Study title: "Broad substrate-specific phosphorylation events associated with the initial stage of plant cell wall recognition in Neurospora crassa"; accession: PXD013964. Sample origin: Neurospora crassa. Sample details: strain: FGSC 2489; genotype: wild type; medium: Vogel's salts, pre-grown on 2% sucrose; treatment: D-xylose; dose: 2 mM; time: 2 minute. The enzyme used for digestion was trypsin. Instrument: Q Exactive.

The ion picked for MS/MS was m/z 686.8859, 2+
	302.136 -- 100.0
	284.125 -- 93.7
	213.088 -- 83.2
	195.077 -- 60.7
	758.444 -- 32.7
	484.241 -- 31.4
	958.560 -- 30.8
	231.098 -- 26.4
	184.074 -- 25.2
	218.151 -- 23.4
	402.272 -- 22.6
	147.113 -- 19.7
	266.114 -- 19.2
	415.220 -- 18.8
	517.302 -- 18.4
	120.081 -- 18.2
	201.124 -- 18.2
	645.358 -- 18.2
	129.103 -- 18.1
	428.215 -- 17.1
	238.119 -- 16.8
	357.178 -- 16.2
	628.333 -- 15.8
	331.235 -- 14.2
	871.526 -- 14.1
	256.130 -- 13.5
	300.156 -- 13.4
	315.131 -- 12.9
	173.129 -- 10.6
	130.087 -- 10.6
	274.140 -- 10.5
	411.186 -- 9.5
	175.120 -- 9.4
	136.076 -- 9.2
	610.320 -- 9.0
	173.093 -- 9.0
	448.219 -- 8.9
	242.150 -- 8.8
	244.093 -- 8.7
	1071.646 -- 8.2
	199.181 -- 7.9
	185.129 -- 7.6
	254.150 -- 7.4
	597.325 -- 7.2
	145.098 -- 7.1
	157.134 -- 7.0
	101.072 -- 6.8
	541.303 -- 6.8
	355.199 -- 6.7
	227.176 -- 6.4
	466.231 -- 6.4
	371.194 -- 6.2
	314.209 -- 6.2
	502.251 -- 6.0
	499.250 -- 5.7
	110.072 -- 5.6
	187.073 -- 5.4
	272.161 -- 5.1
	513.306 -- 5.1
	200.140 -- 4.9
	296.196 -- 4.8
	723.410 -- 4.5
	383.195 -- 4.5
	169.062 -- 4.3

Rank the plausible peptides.
[+42.0106]-STALSILQDALAK
Confidence in the match: secure, 99%
Other possibilities: none close

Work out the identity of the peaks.
147.11	y1
218.15	y2
331.24	y3
402.27	y4
517.30	y5
645.36	y6
758.44	y7
871.53	y8
958.56	y9
1071.65	y10
231.10	b2
302.14	b3
415.22	b4
502.25	b5
129.10	y1-H2O
130.09	y1-NH3
200.14	y2-H2O
201.12	y2-NH3
314.21	y3-NH3
628.33	y6-NH3
213.09	b2-H2O
284.13	b3-H2O
484.24	b5-H2O
597.33	b6-H2O
274.14	a3
145.10	int(TA-CO)
157.13	int(AL-CO)
173.09	int(TA)
185.13	int(AL)
187.07	int(DA)
199.18	int(IL-CO)
227.18	int(IL)
242.15	int(LQ)
244.09	int(QD)
254.15	int(ALS-H2O)
272.16	int(ALS)
300.16	int(DAL)
315.13	int(QDA)
357.18	int(LQD)
371.19	int(DALA)
428.22	int(LQDA)
101.07	imm(Q)

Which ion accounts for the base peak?
For m/z 302.136, the assignment is b3: the first 3 residues (STA), charge 1+.

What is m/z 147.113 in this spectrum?
The ion y1 gives the peak at m/z 147.113; it corresponds to the last residue (K), charge 1+.